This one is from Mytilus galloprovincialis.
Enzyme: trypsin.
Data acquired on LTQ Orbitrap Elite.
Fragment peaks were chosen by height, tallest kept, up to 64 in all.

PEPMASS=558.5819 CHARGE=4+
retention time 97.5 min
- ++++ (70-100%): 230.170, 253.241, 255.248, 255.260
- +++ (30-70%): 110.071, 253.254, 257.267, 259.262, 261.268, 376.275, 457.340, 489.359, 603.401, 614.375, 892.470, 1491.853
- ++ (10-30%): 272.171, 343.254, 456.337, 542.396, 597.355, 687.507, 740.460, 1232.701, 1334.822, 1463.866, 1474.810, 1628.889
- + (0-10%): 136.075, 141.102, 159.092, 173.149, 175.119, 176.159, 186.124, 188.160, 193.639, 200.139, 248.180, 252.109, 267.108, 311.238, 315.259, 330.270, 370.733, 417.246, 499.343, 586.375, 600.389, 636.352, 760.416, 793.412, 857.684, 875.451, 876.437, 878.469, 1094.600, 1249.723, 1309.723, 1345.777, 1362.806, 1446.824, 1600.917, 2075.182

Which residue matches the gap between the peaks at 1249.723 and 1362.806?
Gap: 113.083 | Match: leucine or isoleucine (L/I) | Residue mass: 113.084

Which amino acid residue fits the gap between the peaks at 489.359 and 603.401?
Delta = 114.042; match: asparagine (N) (residue mass 114.043).

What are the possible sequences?
(tmt)-RLDYDK(tmt)LEHNLK(tmt)
Assignment confidence: 99%
Competing matches: nothing close

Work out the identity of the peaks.
376.28 (y1); 489.36 (y2); 603.40 (y3); 740.46 (y4); 370.73 (y4(2+)); 193.64 (b1(2+)); 614.38 (b3); 892.47 (b5); 1249.72 (b6); 417.25 (b6(3+)); 1362.81 (b7); 1491.85 (b8); 586.38 (y3-NH3); 1600.92 (y9-NH3); 597.36 (b3-NH3); 760.42 (b4-NH3); 875.45 (b5-NH3); 1232.70 (b6-NH3); 1345.78 (b7-NH3); 1334.82 (a7); 1463.87 (a8); 600.39 (int. K(tmt)LE); 636.35 (int. YDK(tmt)); 110.07 (immonium H); 136.08 (immonium Y); 230.17 (intact tag)

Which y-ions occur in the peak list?
y1, y2, y3 and y4.